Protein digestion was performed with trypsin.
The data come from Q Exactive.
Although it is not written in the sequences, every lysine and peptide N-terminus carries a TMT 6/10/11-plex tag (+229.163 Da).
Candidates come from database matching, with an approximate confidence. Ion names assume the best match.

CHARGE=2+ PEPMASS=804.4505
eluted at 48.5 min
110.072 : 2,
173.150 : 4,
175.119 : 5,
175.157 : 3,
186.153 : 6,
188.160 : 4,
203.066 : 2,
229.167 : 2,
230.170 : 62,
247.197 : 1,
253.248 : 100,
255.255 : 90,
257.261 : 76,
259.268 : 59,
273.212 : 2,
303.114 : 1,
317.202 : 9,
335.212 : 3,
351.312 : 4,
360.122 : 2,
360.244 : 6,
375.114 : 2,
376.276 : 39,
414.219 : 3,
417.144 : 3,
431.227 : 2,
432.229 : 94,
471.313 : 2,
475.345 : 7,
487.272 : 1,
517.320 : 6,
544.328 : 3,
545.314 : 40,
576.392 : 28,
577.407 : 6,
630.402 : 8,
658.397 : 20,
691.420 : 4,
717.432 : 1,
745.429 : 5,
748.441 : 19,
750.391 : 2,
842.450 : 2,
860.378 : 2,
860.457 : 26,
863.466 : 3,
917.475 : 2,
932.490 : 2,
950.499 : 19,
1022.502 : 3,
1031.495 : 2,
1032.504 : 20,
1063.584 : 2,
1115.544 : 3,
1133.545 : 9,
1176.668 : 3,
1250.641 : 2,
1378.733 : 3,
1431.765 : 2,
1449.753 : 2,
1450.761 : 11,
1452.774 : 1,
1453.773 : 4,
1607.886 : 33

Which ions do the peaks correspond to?
376.28 y(1) | 475.35 y(2) | 576.39 y(3) | 691.42 y(4) | 748.44 y(5) | 863.47 y(6) | 950.50 y(7) | 1063.58 y(8) | 1176.67 y(9) | 317.20 b(1) | 432.23 b(2) | 545.31 b(3) | 658.40 b(4) | 745.43 b(5) | 860.46 b(6) | 917.48 b(7) | 1032.50 b(8) | 1133.55 b(9) | 932.49 y(7)-H2O | 414.22 b(2)-H2O | 842.45 b(6)-H2O | 1115.54 b(9)-H2O | 517.32 a(3) | 630.40 a(4) | 717.43 a(5) | 1607.89 prec | 203.07 internal SD | 375.11 internal SDGD | 230.17 intact tag

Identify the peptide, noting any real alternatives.
SDLISDGDTVK
Probability correct: 99%

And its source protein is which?
ATP-dependent (S)-NAD(P)H-hydrate dehydratase (KIW84_014939, A0A9D5H090, Pisum sativum), residues 268 to 278.

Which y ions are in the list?
y1, y2, y3, y4, y5, y6, y7, y8 and y9.

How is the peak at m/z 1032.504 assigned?
The signal at m/z 1032.504 corresponds to b(8), namely the first 8 residues (SDLISDGD), charge 1+.

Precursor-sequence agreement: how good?
The calculated value is m/z 804.4483, and the resulting error is +2.8 ppm.